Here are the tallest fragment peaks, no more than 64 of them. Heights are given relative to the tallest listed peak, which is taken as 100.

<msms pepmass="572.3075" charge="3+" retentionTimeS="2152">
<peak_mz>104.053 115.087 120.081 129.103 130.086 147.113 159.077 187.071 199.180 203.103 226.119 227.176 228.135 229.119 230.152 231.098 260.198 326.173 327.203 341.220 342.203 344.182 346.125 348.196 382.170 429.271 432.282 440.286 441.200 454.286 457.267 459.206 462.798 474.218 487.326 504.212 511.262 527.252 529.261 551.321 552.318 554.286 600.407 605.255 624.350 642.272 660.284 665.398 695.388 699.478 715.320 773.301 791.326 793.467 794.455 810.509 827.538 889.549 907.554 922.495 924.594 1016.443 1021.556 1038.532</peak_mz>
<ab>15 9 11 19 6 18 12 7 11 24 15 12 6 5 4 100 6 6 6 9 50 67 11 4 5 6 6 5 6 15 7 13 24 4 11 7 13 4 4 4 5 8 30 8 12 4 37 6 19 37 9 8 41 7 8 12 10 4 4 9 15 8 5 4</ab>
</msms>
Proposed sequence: DATKEDMPQVLNLIK, firm, 99%
Modified residues: none
Formula: C74H127N19O25S
Theoretical neutral mass: 1713.8971 Da
Intensity explained: 42%
Backbone bonds with an ion: 9 of 14
From protein: GCN5-related N-acetyltransferase (Celly_1750, F0RBF2)
Organism: Cellulophaga lytica
Labelled peaks:
y1	147.11
y2	260.20
y4	487.33
y5	600.41
y6	699.48
y7	827.54
y8	924.59
y8^2	462.80
b2	187.07
b6	660.28
b7	791.33
b9	1016.44
y1-H2O	129.10
y1-NH3	130.09
y7-NH3	810.51
y8-NH3^2	454.29
b5-H2O	527.25
b6-H2O	642.27
a2	159.08
int. VLN	327.20
int. QVL	341.22
int. VLNL	440.29
int. TKED	474.22
int. KEDM	504.21
int. PQVLN	552.32
int. PQVLNL	665.40
Imm-M	104.05

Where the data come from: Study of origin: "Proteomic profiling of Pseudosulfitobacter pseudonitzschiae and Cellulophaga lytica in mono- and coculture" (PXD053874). The study covers Cellulophaga lytica and Pseudosulfitobacter pseudonitzschiae. Experimental condition: material: cells from agar colonies; medium: RMAR agar (1.2% agar). The proteins had been digested by trypsin. The instrument was Orbitrap Exploris 480, and the fragmentation method was HCD.